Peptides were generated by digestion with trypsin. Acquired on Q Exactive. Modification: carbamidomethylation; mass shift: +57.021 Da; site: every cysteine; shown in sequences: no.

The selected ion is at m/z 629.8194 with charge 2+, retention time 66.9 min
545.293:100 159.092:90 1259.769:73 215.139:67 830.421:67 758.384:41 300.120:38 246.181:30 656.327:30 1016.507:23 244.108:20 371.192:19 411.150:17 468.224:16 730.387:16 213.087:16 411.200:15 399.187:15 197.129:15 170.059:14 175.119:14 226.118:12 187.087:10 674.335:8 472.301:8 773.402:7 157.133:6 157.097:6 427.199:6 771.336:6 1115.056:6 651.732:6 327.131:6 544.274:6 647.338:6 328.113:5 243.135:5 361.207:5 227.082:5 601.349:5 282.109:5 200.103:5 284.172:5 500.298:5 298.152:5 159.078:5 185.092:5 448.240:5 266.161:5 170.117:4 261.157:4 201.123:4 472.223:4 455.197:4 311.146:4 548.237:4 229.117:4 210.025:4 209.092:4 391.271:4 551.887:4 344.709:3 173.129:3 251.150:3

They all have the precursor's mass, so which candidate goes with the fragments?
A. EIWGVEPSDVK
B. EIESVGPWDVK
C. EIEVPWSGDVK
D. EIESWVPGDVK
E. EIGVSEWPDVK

It's A: EIWGVEPSDVK. How many b and y ions does each candidate match? 9 for A, 4 for B, 4 for C, 4 for D and 4 for E.

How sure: 0.99
Peak assignments: int GV (157.097); W immonium (159.092); int PS (185.092); int VE-28 (201.123); a2 (215.139); int VE (229.117); b2 (243.135); int WG (244.108); y2 (246.181); int PSD-18 (282.109); int PSD (300.120); y3 (361.207); int PSDV (399.187); b3-18 (411.200); y4 (448.240); b4-18 (468.224); y5 (545.293); y6-18 (656.327); y6 (674.335); y7 (773.402); y8 (830.421); y9 (1016.507)